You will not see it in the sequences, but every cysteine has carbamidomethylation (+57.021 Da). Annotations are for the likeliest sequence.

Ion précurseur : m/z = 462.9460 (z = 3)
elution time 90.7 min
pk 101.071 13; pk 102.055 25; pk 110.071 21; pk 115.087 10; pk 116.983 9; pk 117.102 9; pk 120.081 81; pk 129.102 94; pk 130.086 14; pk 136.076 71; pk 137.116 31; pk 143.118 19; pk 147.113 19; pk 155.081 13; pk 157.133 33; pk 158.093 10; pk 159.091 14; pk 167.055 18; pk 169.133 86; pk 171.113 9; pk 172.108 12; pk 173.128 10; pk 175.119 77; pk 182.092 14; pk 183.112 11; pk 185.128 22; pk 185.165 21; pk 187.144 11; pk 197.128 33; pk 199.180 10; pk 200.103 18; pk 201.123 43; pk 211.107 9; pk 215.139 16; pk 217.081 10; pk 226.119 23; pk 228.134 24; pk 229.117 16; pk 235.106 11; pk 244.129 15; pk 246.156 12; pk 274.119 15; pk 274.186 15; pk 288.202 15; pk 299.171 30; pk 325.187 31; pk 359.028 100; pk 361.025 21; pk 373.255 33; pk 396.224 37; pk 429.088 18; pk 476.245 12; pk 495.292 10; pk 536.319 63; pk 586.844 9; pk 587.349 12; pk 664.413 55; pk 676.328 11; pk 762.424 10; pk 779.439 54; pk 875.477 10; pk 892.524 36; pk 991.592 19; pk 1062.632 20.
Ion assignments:
175.119	y1
274.186	y2
373.255	y3
536.319	y4
664.413	y5
779.439	y6
892.524	y7
991.592	y8
1062.632	y9
197.128	b2
325.187	b3
396.224	b4
495.292	b5
158.093	y1-NH3
586.844	y10-H2O^2
169.133	a2
143.118	internal AV-CO
171.113	internal AV
172.108	internal QA-CO
200.103	internal QA
201.123	internal ID-CO
228.134	internal VQ
229.117	internal ID
244.129	internal DK
299.171	internal VQA
101.071	immonium Q
136.076	immonium Y
587.349	y10-H2O^2 M+1
Best match: PVQAVIDKYVVR
Estimated confidence: confident, 99%
Modified residues: none; Precursor mass error: +9.4 ppm; Backbone bonds with an ion: 10 of 11; Residues the ladder does not order: P1-V2

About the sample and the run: The sample comes from Homo sapiens. The sample: material: breast tumour tissue (FFPE) spiked with super-SILAC mix. The fragments were produced by HCD.